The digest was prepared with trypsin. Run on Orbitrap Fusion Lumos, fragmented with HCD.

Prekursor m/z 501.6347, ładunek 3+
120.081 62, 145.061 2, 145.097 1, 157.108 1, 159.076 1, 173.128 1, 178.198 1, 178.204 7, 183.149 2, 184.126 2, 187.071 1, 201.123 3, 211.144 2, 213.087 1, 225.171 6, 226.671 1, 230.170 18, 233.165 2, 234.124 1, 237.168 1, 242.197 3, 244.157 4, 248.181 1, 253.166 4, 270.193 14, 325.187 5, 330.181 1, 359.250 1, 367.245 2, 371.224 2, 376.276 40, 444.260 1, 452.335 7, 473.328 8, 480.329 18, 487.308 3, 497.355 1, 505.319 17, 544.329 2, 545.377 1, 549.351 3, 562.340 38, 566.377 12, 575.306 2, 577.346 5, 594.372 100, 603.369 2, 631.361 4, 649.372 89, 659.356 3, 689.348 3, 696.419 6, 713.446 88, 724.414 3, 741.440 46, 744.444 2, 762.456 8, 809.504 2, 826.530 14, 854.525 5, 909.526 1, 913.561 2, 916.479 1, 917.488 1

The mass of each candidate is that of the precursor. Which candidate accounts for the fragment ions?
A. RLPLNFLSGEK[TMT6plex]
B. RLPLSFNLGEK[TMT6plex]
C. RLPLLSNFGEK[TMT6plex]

Best fit: A
How many b and y ions match? 16 for A, 8 for B and 8 for C.

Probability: 99%
Assigned peaks: 376.276 y1 +K[TMT6plex], 505.319 y2 +E, 253.166 y2^2+, 562.340 y3 +G, 649.372 y4 +S, 325.187 y4^2+, 762.456 y5 +L, 909.526 y6 +F, 270.193 b2 +RL, 367.245 b3 +P, 184.126 b3^2+, 480.329 b4 +L, 594.372 b5 +N, 741.440 b6 +F, 371.224 b6^2+, 854.525 b7 +L, 359.250 y1-NH3, 487.308 y2-H2O, 244.157 y2-H2O^2+, 544.329 y3-H2O, 631.361 y4-H2O, 744.444 y5-H2O, 577.346 b5-NH3, 724.414 b6-NH3, 242.197 a2, 452.335 a4, 566.377 a5, 713.446 a6, 826.530 a7, 145.061 int. SG, 159.076 int. GE-CO, 173.128 int. LS-CO, 183.149 int. LP-CO, 187.071 int. GE, 201.123 int. LS, 211.144 int. LP, 120.081 immonium F, 230.170 whole tag